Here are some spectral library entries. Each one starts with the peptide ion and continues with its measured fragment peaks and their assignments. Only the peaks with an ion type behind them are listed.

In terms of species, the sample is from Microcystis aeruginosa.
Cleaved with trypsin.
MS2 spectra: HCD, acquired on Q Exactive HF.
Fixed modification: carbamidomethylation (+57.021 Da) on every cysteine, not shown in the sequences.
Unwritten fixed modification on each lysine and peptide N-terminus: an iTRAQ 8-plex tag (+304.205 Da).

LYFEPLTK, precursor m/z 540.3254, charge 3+
102.055 | 2542 <immonium E>
136.076 | 3054 <immonium Y>
305.209 | 2845 <cleaved tag>
312.192 | 479 <internal PLT>
372.748 | 681 <y4-H2O^2+>
390.297 | 1321 <a1>
418.293 | 10000 <b1>
451.314 | 5531 <y1>
534.353 | 673 <y2-H2O>
552.362 | 7656 <y2>
581.357 | 6738 <b2>
665.445 | 1334 <y3>
700.432 | 1138 <a3>
728.423 | 2473 <b3>
762.496 | 1327 <y4>
829.472 | 669 <a4>
857.467 | 2350 <b4>
Probability correct: 99%

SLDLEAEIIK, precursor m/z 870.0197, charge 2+
102.055 | 751 <immonium E>
201.087 | 596 <internal EA>
392.239 | 5202 <b1>
451.313 | 9521 <y1>
477.327 | 982 <a2>
487.314 | 986 <b2-H2O>
505.322 | 1561 <b2>
564.396 | 4132 <y2>
602.339 | 617 <b3-H2O>
620.350 | 10000 <b3>
677.484 | 2075 <y3>
733.433 | 2303 <b4>
806.516 | 954 <y4>
834.484 | 685 <a5>
861.014 | 591 <precursor-H2O^2+>
861.505 | 761 <precursor-NH3^2+>
862.476 | 3681 <b5>
877.561 | 2323 <y5>
933.517 | 2047 <b6>
1006.601 | 1109 <y6>
1034.559 | 649 <a7>
1044.552 | 709 <b7-H2O>
1062.556 | 6137 <b7>
1119.687 | 1975 <y7>
1175.645 | 2909 <b8>
1234.706 | 1277 <y8>
1288.734 | 1500 <b9>
1347.797 | 703 <y9>
Probability correct: 99%

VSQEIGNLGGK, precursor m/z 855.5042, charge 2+
305.209 | 5086 <cleaved tag>
376.287 | 2096 <a1>
404.277 | 10000 <b1>
451.315 | 4810 <y1>
473.298 | 1159 <b2-H2O>
491.311 | 1547 <b2>
508.336 | 1792 <y2>
565.357 | 3546 <y3>
619.368 | 1650 <b3>
678.441 | 1186 <y4>
720.412 | 1281 <a4>
748.410 | 6291 <b4>
849.506 | 2292 <y6>
861.495 | 2055 <b5>
918.511 | 1139 <b6>
962.580 | 900 <y7>
1032.556 | 2206 <b7>
1145.637 | 756 <b8>
1202.661 | 958 <b9>
Probability correct: 99%